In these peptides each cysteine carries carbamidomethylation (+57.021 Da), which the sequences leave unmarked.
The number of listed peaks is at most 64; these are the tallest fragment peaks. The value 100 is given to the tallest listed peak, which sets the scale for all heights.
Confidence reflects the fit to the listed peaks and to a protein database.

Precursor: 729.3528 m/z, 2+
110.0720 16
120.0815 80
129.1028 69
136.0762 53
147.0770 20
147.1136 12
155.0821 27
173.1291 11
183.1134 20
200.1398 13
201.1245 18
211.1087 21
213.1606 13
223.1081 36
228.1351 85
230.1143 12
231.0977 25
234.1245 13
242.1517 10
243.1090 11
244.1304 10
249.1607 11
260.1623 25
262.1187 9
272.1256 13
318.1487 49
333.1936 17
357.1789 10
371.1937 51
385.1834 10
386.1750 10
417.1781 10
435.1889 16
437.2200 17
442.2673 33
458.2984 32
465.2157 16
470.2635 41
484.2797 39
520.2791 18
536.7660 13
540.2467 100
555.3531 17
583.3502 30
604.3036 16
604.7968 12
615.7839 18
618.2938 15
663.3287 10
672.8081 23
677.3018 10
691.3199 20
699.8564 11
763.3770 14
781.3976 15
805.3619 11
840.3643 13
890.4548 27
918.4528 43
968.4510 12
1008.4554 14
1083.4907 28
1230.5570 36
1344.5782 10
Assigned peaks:
mz,ion
223.1081,y2
386.1750,y3
540.2467,y5
677.3018,y6
840.3643,y7
968.4510,y8
1083.4907,y9
1230.5570,y10
615.7839,y10^2
1344.5782,y11
672.8081,y11^2
228.1351,b2
781.3976,b6
918.4528,b7
536.7660,b9^2
618.2938,b10^2
211.1087,b2-NH3
763.3770,b6-H2O
200.1398,a2
890.4548,a7
155.0821,int PG
234.1245,int NF-CO
244.1304,int DK
262.1187,int NF
465.2157,int PGYF
110.0720,Imm-H
120.0815,Imm-F
136.0762,Imm-Y
Top hit: INFDKYHPGYFG
Estimated confidence: very strong, 99%
Calculated monoisotopic mass: 1456.6776 Da; Mass error: +9.3 ppm; Intensity explained: 50%; Protein match: Large ribosomal subunit protein uL15 (NEMVEDRAFT_v1g85854, A7RLF6); Species: Nematostella vectensis; Measured neutral mass: 1456.691 Da; Specificity: one end was not made by the enzyme; Order not fixed by the main ion series: P8-G9, F11-G12

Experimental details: The origin of the sample is Nematostella vectensis. Sample details: material: whole polyps (3 females pooled); strain: North Carolina population; treatment: control (20 °C, normal conditions). Peptides were produced with trypsin as the protease. Instrument and fragmentation method: Q Exactive, HCD.